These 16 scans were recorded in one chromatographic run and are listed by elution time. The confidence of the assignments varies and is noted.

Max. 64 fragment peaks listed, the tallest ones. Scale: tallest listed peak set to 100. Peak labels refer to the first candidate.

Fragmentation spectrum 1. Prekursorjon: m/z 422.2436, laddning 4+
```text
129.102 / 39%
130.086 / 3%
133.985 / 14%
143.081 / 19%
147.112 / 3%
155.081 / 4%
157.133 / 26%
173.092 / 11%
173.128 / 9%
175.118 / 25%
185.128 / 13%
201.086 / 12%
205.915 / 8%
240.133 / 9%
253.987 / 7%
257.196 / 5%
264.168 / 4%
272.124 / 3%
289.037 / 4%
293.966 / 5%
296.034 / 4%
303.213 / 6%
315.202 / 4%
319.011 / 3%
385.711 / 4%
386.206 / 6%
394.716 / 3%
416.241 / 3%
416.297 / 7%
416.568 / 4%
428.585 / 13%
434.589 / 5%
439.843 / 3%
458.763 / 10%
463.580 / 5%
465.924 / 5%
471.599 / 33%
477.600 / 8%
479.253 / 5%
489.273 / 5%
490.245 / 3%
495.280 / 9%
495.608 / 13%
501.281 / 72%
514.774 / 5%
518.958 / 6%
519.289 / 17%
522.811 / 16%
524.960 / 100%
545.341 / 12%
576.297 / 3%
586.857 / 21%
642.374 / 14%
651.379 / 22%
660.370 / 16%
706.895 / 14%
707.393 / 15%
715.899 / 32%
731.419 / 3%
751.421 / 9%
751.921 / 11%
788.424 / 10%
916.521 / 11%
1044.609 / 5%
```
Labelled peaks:
m/z 175.118: y1 +R
m/z 303.213: y2 +K
m/z 416.297: y3 +I
m/z 545.341: y4 +E
m/z 916.521: y7 +Q(+0.98)LE
m/z 458.763: y7++
m/z 1044.609: y8 +K
m/z 522.811: y8++
m/z 264.168: y4-H2O++
m/z 173.128: a2
Sequence: SLQELAKQ(+0.98)LEEIKR
Confidence: 0.60
Alternative assignments: another sequence or form (0.40)

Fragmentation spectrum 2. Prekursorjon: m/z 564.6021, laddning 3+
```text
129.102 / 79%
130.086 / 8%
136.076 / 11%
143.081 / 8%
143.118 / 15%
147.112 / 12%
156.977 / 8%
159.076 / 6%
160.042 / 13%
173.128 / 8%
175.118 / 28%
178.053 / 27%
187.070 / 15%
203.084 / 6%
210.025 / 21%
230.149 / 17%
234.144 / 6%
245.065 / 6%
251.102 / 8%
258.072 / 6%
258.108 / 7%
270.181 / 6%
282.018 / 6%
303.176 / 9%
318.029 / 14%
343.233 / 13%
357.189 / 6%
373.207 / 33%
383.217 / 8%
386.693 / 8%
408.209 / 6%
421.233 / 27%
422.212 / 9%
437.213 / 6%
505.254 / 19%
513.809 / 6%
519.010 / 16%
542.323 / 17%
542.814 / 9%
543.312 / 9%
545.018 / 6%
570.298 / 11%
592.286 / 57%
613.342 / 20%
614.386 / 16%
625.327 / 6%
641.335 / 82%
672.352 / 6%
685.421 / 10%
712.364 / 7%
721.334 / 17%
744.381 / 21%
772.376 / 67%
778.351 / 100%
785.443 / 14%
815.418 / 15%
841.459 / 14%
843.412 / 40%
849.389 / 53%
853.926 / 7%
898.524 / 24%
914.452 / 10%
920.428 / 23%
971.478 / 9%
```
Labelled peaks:
m/z 175.118: y1 +R
m/z 303.176: y2 +Q
m/z 505.254: y4 +MA
m/z 592.286: y5 +S
m/z 721.334: y6 +E
m/z 778.351: y7 +G
m/z 849.389: y8 +A
m/z 920.428: y9 +A
m/z 570.298: b6
m/z 641.335: b7 +A
m/z 772.376: b8 +M
m/z 386.693: b8++
m/z 843.412: b9 +A
m/z 422.212: b9++
m/z 914.452: b10 +A
m/z 971.478: b11 +G
m/z 357.189: y3-NH3
m/z 613.342: a7
m/z 744.381: a8
m/z 815.418: a9
m/z 143.081: AA internal
m/z 159.076: EG-CO internal
m/z 187.070: EG internal
m/z 203.084: AM internal
m/z 258.108: AGE internal
Sequence: VREGGAAMAAGESMAQR
Confidence: 0.99
Alternative assignments: n/a
Calculated monoisotopic mass: 1690.7879 Da; Bond coverage: 10 of 16

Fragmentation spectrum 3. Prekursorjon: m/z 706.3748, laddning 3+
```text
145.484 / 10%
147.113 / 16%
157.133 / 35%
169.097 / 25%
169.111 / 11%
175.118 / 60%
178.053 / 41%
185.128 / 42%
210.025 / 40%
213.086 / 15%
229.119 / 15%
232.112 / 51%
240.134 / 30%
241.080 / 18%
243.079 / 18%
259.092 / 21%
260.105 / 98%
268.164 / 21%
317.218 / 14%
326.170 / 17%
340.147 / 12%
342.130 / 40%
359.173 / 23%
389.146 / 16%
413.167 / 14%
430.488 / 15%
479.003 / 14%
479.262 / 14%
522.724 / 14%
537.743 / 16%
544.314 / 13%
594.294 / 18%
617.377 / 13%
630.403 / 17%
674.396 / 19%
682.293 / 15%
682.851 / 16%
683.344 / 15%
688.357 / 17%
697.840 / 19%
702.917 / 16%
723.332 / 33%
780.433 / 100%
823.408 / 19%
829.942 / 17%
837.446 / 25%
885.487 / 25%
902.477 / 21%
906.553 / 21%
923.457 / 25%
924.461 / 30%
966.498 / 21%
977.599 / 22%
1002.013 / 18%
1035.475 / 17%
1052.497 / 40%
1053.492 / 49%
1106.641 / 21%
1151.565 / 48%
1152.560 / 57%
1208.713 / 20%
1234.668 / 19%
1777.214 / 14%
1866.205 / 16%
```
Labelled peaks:
m/z 175.118: y1 +R
m/z 630.403: y5
m/z 906.553: y7 +YI
m/z 977.599: y8 +A
m/z 1106.641: y9 +E
m/z 1234.668: y10 +Q
m/z 674.396: y11++ +L
m/z 780.433: y13++ +PD
m/z 837.446: y14++ +N
m/z 966.498: y16++ +EE
m/z 1002.013: y17++ +A
m/z 185.128: b2 +LA
m/z 157.133: a2
m/z 326.170: PDL internal
Sequence: LAEENPDLQEAYIAKQKR as its M+1 isotope
Confidence: 0.99
Alternative assignments: n/a
Calculated monoisotopic mass: 2115.0960 Da; Bond coverage: 11 of 17

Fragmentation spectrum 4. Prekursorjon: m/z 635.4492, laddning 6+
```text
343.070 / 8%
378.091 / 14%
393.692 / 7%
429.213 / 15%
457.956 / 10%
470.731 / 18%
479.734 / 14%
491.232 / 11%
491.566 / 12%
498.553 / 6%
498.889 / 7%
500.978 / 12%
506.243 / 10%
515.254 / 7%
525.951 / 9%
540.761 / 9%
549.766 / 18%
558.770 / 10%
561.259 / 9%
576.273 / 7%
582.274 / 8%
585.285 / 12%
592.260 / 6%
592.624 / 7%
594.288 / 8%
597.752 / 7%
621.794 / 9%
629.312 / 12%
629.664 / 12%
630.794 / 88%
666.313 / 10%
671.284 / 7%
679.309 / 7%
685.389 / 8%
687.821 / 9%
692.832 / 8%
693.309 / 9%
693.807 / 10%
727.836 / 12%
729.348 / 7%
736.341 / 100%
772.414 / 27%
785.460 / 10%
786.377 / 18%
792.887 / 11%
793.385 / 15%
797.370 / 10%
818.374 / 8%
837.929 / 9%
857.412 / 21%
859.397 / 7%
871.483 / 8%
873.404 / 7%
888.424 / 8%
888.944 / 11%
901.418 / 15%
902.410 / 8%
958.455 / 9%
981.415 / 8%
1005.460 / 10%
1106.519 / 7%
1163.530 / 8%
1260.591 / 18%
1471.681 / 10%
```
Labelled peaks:
m/z 729.348: y5
m/z 1005.460: y7 +FE
m/z 1106.519: y8 +T
m/z 1163.530: y9 +G
m/z 582.274: y9++
m/z 1260.591: y10 +P
m/z 630.794: y10++
m/z 687.821: y11++ +N
m/z 1471.681: y12 +P
m/z 736.341: y12++
m/z 491.232: y12+++
m/z 792.887: y13++ +L
m/z 901.418: y15++ +GC(+57.02)
m/z 981.415: y16++ +C(+57.02)
m/z 561.259: b5
m/z 786.377: b8 +PGA
m/z 393.692: b8++
m/z 857.412: b9 +A
m/z 429.213: b9++
m/z 958.455: b10 +T
m/z 479.734: b10++
m/z 515.254: b11++ +A
m/z 558.770: b12++ +S
m/z 594.288: b13++ +A
m/z 666.313: b15++ +SG
m/z 859.397: b19++
m/z 621.794: y10-H2O++
m/z 679.309: y11-NH3++
m/z 727.836: y12-NH3++
m/z 470.731: b10-H2O++
m/z 506.243: b11-H2O++
m/z 549.766: b12-H2O++
m/z 585.285: b13-H2O++
m/z 692.832: b16-H2O++
m/z 693.309: b16-NH3++
m/z 378.091: C(+57.02)GC(+57.02) internal
m/z 491.566: y12+++ M+1
m/z 693.807: b16-NH3++ M+1
m/z 793.385: y13++ M+1
Sequence: SSERTPGAATASASGAAEDGAC(+57.02)GC(+57.02)LPNPGTFEEC(+57.02)HRK as its M+1 isotope
Confidence: 0.99
Alternative assignments: n/a
Calculated monoisotopic mass: 3805.6479 Da; Bond coverage: 19 of 36

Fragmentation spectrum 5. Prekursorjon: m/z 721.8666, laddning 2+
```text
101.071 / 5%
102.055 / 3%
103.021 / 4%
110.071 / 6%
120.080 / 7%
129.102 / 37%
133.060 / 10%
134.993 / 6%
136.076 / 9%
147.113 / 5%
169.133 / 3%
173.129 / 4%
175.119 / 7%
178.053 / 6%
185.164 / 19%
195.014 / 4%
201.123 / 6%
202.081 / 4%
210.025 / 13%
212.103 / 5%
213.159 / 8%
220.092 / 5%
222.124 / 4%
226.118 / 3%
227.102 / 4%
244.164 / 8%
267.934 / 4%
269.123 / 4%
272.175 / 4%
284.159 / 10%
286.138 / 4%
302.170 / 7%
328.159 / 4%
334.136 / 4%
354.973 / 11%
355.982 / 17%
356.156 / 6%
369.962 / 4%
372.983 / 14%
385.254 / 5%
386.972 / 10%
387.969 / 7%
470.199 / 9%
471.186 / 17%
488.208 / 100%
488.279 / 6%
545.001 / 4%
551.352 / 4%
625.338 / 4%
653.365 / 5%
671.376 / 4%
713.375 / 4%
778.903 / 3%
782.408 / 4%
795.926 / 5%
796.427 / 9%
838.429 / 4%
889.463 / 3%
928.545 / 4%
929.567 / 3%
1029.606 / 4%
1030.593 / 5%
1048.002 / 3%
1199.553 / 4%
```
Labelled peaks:
m/z 133.060: y1 +N
m/z 220.092: y2 +S
m/z 334.136: y4 +GG
m/z 488.208: y6 +PG
m/z 302.170: b3 +TSI
m/z 671.376: b7
m/z 202.081: y2-H2O
m/z 470.199: y6-H2O
m/z 471.186: y6-NH3
m/z 284.159: b3-H2O
m/z 653.365: b7-H2O
m/z 782.408: b9-NH3
m/z 212.103: PGG internal
m/z 269.123: PGGG internal
m/z 356.156: PGGGS internal
m/z 101.071: Q immonium
Sequence: TSIVQAAAGGVPGGGSN
Confidence: 0.90
Alternative assignments: n/a
Calculated monoisotopic mass: 1441.7161 Da; Bond coverage: 6 of 16

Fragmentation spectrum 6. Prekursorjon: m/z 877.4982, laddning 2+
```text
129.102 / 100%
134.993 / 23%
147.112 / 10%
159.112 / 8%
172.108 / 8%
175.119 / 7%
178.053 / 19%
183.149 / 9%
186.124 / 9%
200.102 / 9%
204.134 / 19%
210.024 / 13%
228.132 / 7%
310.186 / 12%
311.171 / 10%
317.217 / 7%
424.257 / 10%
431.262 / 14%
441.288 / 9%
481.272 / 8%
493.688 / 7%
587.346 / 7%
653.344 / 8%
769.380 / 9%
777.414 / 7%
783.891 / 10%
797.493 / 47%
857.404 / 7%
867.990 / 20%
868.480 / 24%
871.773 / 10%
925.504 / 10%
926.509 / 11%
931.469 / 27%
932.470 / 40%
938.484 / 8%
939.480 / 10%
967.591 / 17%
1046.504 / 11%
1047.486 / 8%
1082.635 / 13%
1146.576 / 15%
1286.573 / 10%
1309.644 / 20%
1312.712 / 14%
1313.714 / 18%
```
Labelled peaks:
m/z 147.112: y1 +K
m/z 204.134: y2 +G
m/z 317.217: y3 +L
m/z 431.262: y4 +N
m/z 587.346: y6 +GV
m/z 797.493: y8 +PL
m/z 967.591: y10 +GL
m/z 1082.635: y11 +D
m/z 1312.712: y13 +TE
m/z 200.102: b2 +QA
m/z 441.288: b4 +KL
m/z 129.102: y1-H2O
m/z 186.124: y2-H2O
m/z 310.186: b3-H2O
m/z 311.171: b3-NH3
m/z 424.257: b4-NH3
m/z 769.380: b7-NH3
m/z 938.484: b9-H2O
m/z 939.480: b9-NH3
m/z 653.344: b13-NH3++
m/z 172.108: a2
m/z 867.990: parent-H2O++
m/z 868.480: parent-NH3++
m/z 228.132: NL internal
m/z 1313.714: y13 M+1
Sequence: QAKLTEDGLPLGVNLGK as its M+1 isotope
Confidence: 0.99
Alternative assignments: n/a
Calculated monoisotopic mass: 1751.9781 Da; Bond coverage: 10 of 16

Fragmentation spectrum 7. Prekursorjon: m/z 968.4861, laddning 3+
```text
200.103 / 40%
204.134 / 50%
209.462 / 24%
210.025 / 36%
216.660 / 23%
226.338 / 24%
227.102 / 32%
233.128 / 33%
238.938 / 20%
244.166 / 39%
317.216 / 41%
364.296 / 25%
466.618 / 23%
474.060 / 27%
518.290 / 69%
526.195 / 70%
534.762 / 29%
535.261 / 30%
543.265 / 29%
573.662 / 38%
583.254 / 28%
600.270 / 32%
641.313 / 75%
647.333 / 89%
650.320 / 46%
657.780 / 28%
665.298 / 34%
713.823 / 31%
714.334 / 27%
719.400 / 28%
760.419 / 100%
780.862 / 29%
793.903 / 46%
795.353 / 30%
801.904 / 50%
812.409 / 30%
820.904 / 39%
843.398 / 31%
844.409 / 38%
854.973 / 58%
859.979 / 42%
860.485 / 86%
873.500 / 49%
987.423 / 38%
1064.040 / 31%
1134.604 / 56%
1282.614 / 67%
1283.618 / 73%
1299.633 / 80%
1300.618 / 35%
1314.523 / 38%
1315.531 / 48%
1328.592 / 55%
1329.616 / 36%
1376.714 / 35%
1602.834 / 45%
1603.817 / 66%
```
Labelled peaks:
m/z 204.134: y2 +GK
m/z 317.216: y3 +L
m/z 518.290: y5 +SN
m/z 647.333: y6 +E
m/z 760.419: y7 +L
m/z 873.500: y8 +L
m/z 1134.604: y10 +NF
m/z 1376.714: y12 +NQ
m/z 1602.834: y14 +PE
m/z 801.904: y14++
m/z 200.103: b2 +QA
m/z 543.265: b10++
m/z 1299.633: b12 +VD
m/z 650.320: b12++
m/z 534.762: b10-NH3++
m/z 1282.614: b12-NH3
m/z 641.313: b12-H2O++
m/z 535.261: b10-NH3++ M+1
m/z 1283.618: b12-NH3 M+1
Sequence: QAALKSHYADVDPENQNFLLESNLGK as its M+2 isotope
Confidence: 0.90
Alternative assignments: n/a
Calculated monoisotopic mass: 2900.4305 Da; Bond coverage: 11 of 25

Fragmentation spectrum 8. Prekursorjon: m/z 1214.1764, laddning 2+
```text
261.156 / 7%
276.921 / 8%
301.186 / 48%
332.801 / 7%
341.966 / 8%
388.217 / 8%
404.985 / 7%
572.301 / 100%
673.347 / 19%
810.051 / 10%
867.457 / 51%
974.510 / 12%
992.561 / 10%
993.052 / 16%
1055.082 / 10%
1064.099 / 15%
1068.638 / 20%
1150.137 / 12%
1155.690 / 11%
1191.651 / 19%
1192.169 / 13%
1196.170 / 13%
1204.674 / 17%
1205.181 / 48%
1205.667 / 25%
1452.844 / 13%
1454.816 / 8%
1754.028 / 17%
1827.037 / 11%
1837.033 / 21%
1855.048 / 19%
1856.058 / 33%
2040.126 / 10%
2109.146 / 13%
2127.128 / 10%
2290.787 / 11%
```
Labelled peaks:
m/z 301.186: y3 +PGK
m/z 388.217: y4 +S
m/z 572.301: y6 +PS
m/z 673.347: y7 +T
m/z 974.510: y10 +STL
m/z 992.561: y19++
m/z 1068.638: b9
m/z 1155.690: b10 +S
m/z 1452.844: b13 +PTV
m/z 1754.028: b16 +STL
m/z 1855.048: b17 +T
m/z 1837.033: b17-H2O
m/z 2109.146: b20-NH3
m/z 1055.082: b20-NH3++
m/z 1204.674: parent-H2O++
m/z 1205.181: parent-NH3++
m/z 1856.058: b17 M+1
Sequence: TLLDRVKLESPTVSTLTPSSPGK as its M+1 isotope
Confidence: 0.90
Alternative assignments: n/a
Calculated monoisotopic mass: 2425.3428 Da; Bond coverage: 8 of 22

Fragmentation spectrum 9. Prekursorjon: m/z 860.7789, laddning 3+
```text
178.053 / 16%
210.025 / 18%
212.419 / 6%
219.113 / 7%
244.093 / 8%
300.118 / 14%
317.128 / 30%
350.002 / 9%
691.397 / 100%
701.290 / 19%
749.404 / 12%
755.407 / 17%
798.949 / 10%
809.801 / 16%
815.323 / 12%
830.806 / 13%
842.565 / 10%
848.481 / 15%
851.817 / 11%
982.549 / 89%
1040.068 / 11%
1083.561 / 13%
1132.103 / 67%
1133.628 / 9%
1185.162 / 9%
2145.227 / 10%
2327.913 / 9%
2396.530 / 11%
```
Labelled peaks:
m/z 691.397: y12++
m/z 982.549: y18++
m/z 1040.068: y19++ +D
m/z 1132.103: y21++ +PS
m/z 317.128: b3 +MGQ
m/z 244.093: EN internal
m/z 300.118: PSD internal
Sequence: MGQPSDPTAVVDPQTRVLGVENLR as its M+1 isotope
Confidence: 0.60
Alternative assignments: another sequence or form (0.40)

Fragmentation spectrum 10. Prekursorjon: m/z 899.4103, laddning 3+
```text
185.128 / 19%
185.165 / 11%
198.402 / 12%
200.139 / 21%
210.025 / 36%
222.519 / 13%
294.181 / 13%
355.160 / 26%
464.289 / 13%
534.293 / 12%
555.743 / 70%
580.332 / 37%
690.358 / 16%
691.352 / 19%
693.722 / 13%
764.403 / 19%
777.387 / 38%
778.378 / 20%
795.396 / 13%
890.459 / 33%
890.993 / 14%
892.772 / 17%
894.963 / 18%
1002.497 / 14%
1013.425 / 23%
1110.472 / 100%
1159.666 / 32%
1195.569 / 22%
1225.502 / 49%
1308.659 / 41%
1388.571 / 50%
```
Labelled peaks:
m/z 294.181: y2 +FK
m/z 464.289: y4 +GL
m/z 795.396: y7 +DES
m/z 1013.425: y9 +DC
m/z 1110.472: y10 +P
m/z 555.743: y10++
m/z 1225.502: y11 +D
m/z 1388.571: y12 +Y
m/z 200.139: b2 +AK
m/z 1195.569: b12
m/z 1308.659: b13 +L
m/z 534.293: y5-NH3
m/z 777.387: y7-H2O
m/z 185.128: AL internal
m/z 355.160: PEGA internal
Sequence: AKPEGALQNNDGLYDPDCDESGLFK
Confidence: 0.90
Alternative assignments: n/a
Calculated monoisotopic mass: 2695.2072 Da; Bond coverage: 9 of 24

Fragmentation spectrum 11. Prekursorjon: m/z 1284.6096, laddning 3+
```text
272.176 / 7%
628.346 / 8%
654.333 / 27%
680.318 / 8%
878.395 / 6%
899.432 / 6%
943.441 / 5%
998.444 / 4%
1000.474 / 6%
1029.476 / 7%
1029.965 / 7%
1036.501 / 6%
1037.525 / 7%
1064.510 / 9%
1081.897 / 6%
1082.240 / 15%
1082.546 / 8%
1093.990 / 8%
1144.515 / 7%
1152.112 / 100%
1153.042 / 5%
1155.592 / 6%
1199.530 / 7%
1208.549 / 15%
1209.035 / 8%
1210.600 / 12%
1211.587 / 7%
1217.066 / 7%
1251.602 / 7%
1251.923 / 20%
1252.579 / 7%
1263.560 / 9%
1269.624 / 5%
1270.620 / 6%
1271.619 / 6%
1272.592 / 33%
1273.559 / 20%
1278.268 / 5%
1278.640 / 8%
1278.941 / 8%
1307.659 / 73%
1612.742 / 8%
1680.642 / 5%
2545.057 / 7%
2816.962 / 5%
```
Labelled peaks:
m/z 628.346: y5
m/z 943.441: y8 +GEE
m/z 1000.474: y9 +G
m/z 1210.600: y11 +PL
m/z 1307.659: y12 +P
m/z 654.333: y12++
m/z 899.432: b7
m/z 1155.592: b9 +KQ
m/z 1270.620: b10 +D
m/z 1029.476: b17++
m/z 1093.990: b18++ +E
m/z 1144.515: b19++ +T
m/z 1208.549: b20++ +Q
m/z 1272.592: b21++ +Q
m/z 1199.530: b20-H2O++
m/z 1263.560: b21-H2O++
m/z 272.176: a2
m/z 1278.268: parent-H2O+++
m/z 1271.619: b10 M+1
Sequence: WIDAQREKQDLGEEETEETQQPPLGGEEPTWPK as its M+1 isotope
Confidence: 0.90
Alternative assignments: n/a
Calculated monoisotopic mass: 3849.7970 Da; Bond coverage: 12 of 32

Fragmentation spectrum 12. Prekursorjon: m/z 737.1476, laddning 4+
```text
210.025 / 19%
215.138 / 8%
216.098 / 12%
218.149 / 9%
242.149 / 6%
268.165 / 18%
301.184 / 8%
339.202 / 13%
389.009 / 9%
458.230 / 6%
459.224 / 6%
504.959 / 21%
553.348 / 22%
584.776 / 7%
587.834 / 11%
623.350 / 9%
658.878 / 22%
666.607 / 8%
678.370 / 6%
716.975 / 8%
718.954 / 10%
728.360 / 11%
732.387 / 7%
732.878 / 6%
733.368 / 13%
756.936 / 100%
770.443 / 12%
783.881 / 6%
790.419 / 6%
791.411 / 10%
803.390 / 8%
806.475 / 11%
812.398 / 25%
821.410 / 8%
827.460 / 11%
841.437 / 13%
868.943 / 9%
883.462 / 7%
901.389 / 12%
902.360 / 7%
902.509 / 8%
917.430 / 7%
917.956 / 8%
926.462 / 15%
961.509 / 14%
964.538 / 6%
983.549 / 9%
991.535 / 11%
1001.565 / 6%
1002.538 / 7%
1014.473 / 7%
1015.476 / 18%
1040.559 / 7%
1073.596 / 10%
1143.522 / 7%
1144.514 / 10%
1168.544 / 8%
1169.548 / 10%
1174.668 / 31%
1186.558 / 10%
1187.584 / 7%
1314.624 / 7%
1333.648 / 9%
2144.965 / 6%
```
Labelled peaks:
m/z 770.443: y6
m/z 964.538: y8 +GH
m/z 1174.668: y10 +PL
m/z 587.834: y10++
m/z 623.350: y11++ +A
m/z 658.878: y12++ +A
m/z 756.936: y14++ +PV
m/z 504.959: y14+++
m/z 806.475: y15++ +V
m/z 728.360: b6
m/z 841.437: b7 +L
m/z 1186.558: b10 +EES
m/z 1333.648: b11 +F
m/z 1168.544: b10-H2O
m/z 1169.548: b10-NH3
m/z 584.776: b10-H2O++
m/z 732.387: parent-H2O++++
m/z 242.149: VAA internal
m/z 268.165: PVA internal
m/z 339.202: PVAA internal
Sequence: NKEIQDLEESFVPVAAPLGHPRELQK as its M+1 isotope
Confidence: 0.90
Alternative assignments: n/a
Calculated monoisotopic mass: 2943.5454 Da; Bond coverage: 10 of 25

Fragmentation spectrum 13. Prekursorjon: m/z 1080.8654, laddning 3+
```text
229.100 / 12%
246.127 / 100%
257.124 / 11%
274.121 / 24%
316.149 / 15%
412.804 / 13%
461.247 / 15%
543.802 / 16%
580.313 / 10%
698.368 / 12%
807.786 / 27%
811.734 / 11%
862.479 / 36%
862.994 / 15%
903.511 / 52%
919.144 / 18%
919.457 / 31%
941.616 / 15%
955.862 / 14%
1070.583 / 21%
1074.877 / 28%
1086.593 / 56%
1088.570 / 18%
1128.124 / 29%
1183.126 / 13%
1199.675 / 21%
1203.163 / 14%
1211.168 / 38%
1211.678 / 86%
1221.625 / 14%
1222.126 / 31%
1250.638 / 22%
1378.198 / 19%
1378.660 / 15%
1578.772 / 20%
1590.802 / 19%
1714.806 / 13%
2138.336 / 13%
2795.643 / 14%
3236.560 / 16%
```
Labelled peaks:
m/z 461.247: y3 +WQK
m/z 1086.593: y9
m/z 543.802: y9++
m/z 1199.675: y10 +L
m/z 1221.625: y23++
m/z 257.124: b3 +GQA
m/z 1378.660: b18
m/z 1578.772: b20 +SL
m/z 1222.126: y23++ M+1
Sequence: GQAGGGGPGTGPGLGEAGSLATC(+57.02)ELPLAKSEWQK as its M+2 isotope
Confidence: 0.60
Alternative assignments: another sequence or form (0.40)

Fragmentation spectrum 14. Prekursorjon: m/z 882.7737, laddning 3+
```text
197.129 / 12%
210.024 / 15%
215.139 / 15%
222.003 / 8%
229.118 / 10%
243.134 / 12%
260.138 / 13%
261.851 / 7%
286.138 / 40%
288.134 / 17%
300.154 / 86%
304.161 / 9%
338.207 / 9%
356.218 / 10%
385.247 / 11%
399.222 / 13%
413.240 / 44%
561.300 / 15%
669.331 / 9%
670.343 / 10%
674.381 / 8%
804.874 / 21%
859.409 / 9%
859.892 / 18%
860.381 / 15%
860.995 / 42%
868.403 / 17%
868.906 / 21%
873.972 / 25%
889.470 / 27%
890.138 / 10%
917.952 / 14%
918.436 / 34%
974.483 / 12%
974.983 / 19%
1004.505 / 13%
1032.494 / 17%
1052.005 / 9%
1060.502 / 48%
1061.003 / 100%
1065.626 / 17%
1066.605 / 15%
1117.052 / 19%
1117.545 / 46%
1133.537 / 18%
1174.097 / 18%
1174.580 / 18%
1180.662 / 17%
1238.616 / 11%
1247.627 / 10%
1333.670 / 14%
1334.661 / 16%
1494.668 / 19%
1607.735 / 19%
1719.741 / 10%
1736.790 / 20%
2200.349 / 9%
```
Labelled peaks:
m/z 304.161: y2 +ER
m/z 561.300: y4 +EK
m/z 674.381: y5 +I
m/z 889.470: y7 +SQ
m/z 1004.505: y8 +D
m/z 1133.537: y9 +E
m/z 1333.670: y11 +SL
m/z 804.874: y13++ +N(+0.98)C(+57.02)
m/z 1736.790: y14 +Q
m/z 868.906: y14++
m/z 918.436: y15++ +V
m/z 974.983: y16++ +I
m/z 1032.494: y17++ +D
m/z 1061.003: y18++ +G
m/z 1117.545: y19++ +L
m/z 1174.097: y20++ +L
m/z 1238.616: y21++ +E
m/z 300.154: b3 +AVE
m/z 413.240: b4 +L
m/z 1719.741: y14-NH3
m/z 859.892: y14-H2O++
m/z 860.381: y14-NH3++
m/z 1052.005: y18-H2O++
m/z 385.247: a4
m/z 215.139: EL-CO internal
m/z 243.134: EL internal
m/z 338.207: ELL-H2O internal
m/z 356.218: ELL internal
Sequence: AVELLGDIVQN(+0.98)C(+57.02)SLEDSQIEKER
Confidence: 0.45
Alternative assignments: AVELLGDIVQ(+0.98)NC(+57.02)SLEDSQIEKER (0.05); another sequence or form (0.50)
The fragments leave the site open.

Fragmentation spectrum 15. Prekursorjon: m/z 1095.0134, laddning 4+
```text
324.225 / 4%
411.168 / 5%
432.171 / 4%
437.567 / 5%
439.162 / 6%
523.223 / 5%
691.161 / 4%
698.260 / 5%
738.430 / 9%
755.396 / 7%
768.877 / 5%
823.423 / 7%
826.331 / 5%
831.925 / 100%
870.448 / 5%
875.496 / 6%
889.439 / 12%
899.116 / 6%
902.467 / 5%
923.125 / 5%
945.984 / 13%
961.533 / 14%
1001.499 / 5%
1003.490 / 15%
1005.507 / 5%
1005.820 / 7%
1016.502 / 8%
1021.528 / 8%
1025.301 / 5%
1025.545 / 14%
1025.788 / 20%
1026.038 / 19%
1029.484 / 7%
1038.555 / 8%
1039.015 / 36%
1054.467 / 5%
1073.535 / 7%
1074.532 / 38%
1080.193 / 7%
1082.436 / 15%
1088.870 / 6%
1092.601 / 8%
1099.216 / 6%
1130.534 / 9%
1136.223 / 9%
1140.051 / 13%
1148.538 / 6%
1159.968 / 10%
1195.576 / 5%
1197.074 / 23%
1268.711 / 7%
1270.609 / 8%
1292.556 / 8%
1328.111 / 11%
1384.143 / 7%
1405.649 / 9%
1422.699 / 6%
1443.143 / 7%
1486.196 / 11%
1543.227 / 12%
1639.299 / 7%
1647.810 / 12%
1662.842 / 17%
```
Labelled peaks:
m/z 738.430: y6
m/z 875.496: y7 +H
m/z 1038.555: y8 +Y
m/z 1662.842: y14
m/z 831.925: y14++
m/z 889.439: y15++ +D
m/z 945.984: y16++ +I
m/z 1003.490: y17++ +D
m/z 1039.015: y18++ +A
m/z 1074.532: y19++ +A
m/z 1140.051: y20++ +M
m/z 1197.074: y21++ +N
m/z 1270.609: y22++ +F
m/z 1328.111: y23++ +D
m/z 1486.196: y26++ +STQ
m/z 1647.810: y29++ +PLL
m/z 439.162: b4
m/z 698.260: b6 +MQ
m/z 826.331: b7 +Q
m/z 1082.436: b9 +QQ
m/z 1292.556: b11 +PL
m/z 1405.649: b12 +L
m/z 1021.528: y8-NH3
m/z 823.423: y14-NH3++
m/z 1639.299: y29-NH3++
m/z 411.168: a4
m/z 324.225: PLL internal
m/z 432.171: STQD internal
Sequence: GSMYMQQQQPLLSTQDFNMAADIDPQNADVYHHRGQLK as its M+1 isotope
Confidence: 0.98
Alternative assignments: n/a
Calculated monoisotopic mass: 4375.0209 Da; Bond coverage: 19 of 37

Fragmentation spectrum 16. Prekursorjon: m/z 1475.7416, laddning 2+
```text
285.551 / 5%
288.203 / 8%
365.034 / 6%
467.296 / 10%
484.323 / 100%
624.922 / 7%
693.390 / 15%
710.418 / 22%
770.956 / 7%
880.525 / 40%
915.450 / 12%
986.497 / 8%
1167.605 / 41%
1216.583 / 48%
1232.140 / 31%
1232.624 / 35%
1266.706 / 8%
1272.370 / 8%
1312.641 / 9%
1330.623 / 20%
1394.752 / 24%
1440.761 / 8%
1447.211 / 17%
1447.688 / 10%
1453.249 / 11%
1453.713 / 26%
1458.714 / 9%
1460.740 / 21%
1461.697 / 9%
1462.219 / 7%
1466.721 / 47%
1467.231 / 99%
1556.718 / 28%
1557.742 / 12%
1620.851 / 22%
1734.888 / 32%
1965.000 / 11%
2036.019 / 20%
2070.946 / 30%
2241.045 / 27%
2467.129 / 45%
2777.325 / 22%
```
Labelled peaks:
m/z 288.203: y2 +LR
m/z 484.323: y4 +PV
m/z 710.418: y6 +PE
m/z 880.525: y8 +GL
m/z 1266.706: y12
m/z 1394.752: y13 +Q
m/z 1620.851: y15 +PE
m/z 1734.888: y16 +N
m/z 1965.000: y18 +TE
m/z 2036.019: y19 +A
m/z 1167.605: y22++ +AAR
m/z 1232.140: y23++ +E
m/z 915.450: b9
m/z 986.497: b10 +A
m/z 1216.583: b12 +TE
m/z 1330.623: b13 +N
m/z 1556.718: b15 +PE
m/z 2070.946: b20
m/z 2241.045: b22 +GL
m/z 2467.129: b24 +PE
m/z 467.296: y4-NH3
m/z 693.390: y6-NH3
m/z 1466.721: parent-H2O++
m/z 1467.231: parent-NH3++
Sequence: SSLAEEAARATENPEQVASEGLPEPVLR
Confidence: 0.90
Alternative assignments: n/a
Calculated monoisotopic mass: 2949.4680 Da; Bond coverage: 12 of 27

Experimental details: The study covers Homo sapiens and Mus musculus. Protease used: trypsin. The instrument in this experiment was Q Exactive.